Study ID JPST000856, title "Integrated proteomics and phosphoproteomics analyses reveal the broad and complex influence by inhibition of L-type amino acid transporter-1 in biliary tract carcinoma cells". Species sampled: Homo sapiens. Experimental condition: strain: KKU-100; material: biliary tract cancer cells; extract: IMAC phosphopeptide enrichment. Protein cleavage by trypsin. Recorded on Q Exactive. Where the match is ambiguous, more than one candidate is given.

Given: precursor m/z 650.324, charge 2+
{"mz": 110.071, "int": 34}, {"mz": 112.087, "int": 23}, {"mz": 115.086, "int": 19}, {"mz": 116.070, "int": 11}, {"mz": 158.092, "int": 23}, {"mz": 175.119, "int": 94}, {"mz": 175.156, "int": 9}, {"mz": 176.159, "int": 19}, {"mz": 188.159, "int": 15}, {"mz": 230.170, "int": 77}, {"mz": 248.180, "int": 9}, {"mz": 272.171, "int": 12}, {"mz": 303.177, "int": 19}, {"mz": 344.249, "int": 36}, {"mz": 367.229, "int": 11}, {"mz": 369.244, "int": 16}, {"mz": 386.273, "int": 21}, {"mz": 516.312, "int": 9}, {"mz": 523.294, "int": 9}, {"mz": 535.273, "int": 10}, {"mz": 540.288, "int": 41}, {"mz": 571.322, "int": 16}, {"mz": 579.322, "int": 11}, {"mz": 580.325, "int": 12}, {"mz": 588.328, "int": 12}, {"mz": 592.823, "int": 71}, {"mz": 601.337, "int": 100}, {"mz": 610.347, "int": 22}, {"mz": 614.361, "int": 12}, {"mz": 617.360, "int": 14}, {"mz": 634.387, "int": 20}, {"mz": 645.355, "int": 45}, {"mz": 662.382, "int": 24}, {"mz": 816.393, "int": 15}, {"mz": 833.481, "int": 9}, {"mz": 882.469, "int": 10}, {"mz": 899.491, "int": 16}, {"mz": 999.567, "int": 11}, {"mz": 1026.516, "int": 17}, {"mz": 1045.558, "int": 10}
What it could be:
  (tmt)-RFEPGT(ph)QR (confidence 98%)
Modifications: a TMT 6/10/11-plex tag on the N-terminus and phosphorylation on T6
Molecular formula: C50[13C]4H88N16[15N]O18P
Calculated mass: 1298.6335 Da
Cleavages seen: 4 of 7
From protein: MOB kinase activator 3C (MOB3C, Q70IA8)
Order not shown by the fragments: F2-E3, P4-T6
Explained peaks:
precursor-H3PO4++ 601.337
y1+ 175.119
tag ion 230.170
b3-NH3+ 645.355
y5-H3PO4+ 540.288
b3+ 662.382
imm(R-NH3) 112.087
y1-NH3+ 158.092
b1+ 386.273
a3+ 634.387
y2+ 303.177
b6-H3PO4+ 899.491
y7-H3PO4+ 816.393
b2-NH3+ 516.312